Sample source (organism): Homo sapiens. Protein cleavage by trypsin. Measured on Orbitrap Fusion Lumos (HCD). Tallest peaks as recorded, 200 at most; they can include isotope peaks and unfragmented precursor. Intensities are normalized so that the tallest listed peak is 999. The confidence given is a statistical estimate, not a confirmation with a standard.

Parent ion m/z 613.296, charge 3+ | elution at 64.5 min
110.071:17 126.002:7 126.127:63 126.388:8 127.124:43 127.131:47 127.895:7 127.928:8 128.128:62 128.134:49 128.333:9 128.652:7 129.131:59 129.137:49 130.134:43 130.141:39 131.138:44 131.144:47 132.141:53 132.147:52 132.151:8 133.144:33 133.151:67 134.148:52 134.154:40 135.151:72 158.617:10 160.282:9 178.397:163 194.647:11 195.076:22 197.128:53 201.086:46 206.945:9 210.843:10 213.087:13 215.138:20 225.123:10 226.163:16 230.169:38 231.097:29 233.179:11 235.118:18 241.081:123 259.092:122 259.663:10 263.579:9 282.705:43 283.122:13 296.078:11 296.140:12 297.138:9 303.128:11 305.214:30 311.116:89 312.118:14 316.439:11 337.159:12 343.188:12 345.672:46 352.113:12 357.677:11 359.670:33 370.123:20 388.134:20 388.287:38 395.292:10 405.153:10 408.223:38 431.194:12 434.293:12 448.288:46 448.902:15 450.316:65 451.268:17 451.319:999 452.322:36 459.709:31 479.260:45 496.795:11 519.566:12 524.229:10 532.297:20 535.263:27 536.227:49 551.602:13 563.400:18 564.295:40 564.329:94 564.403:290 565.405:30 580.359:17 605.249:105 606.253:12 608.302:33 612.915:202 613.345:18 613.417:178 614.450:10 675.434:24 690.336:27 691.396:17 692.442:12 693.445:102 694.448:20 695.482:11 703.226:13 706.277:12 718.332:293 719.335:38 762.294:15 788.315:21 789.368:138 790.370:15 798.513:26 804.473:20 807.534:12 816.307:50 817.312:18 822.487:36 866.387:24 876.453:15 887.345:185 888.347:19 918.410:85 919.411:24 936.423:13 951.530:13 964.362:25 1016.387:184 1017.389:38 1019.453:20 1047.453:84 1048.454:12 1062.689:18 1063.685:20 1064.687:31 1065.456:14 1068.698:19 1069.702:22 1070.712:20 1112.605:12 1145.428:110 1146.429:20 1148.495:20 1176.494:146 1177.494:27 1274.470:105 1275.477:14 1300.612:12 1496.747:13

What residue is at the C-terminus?
K (lysine).

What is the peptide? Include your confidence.
[Acetyl]-MHPQS[Phospho]LAEEEIK[TMTpro]
ID confidence: 99%

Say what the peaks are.
mz,ion
110.071,imm H
126.127,reporter ion
127.124,reporter ion
127.131,reporter ion
128.128,reporter ion
128.134,reporter ion
129.131,reporter ion
129.137,reporter ion
130.134,reporter ion
130.141,reporter ion
131.138,reporter ion
131.144,reporter ion
132.141,reporter ion
132.147,reporter ion
132.151,reporter ion
133.144,reporter ion
133.151,reporter ion
134.148,reporter ion
134.154,reporter ion
135.151,reporter ion
201.086,int. AE
226.163,y1²⁺
231.097,int. EE-CO
235.118,int. HP
241.081,int. EE-H2O
259.092,int. EE
282.705,y2²⁺
283.122,a2
303.128,b5-H3PO4²⁺
305.214,whole tag
311.116,b2
312.118,b2 isotope
352.113,b5²⁺
359.670,b6-H3PO4²⁺
370.123,int. EEE-H2O
388.134,int. EEE
434.293,y1-NH3
451.319,y1
452.322,y1 isotope
459.709,b8-H3PO4²⁺
524.229,b9-H3PO4²⁺
536.227,b4
564.403,y2
565.405,y2 isotope
605.249,b5-H3PO4
606.253,b5-H3PO4 isotope
675.434,y3-H2O
693.445,y3
694.448,y3 isotope
703.226,b5
706.277,int. PQS[Phospho]LAE
718.332,b6-H3PO4
719.335,b6-H3PO4 isotope
788.315,a6
789.368,b7-H3PO4
790.370,b7-H3PO4 isotope
804.473,y4-H2O
816.307,b6
817.312,b6 isotope
822.487,y4
887.345,b7
888.347,b7 isotope
918.410,b8-H3PO4
919.411,b8-H3PO4 isotope
951.530,y5
1016.387,b8
1017.389,b8 isotope
1047.453,b9-H3PO4
1048.454,b9-H3PO4 isotope
1145.428,b9
1146.429,b9 isotope
1176.494,b10-H3PO4
1177.494,b10-H3PO4 isotope
1274.470,b10
1275.477,b10 isotope

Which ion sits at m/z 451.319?
m/z 451.319 is y1: the last residue (K), charge 1+.

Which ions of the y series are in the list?
y1, y2, y3, y4 and y5.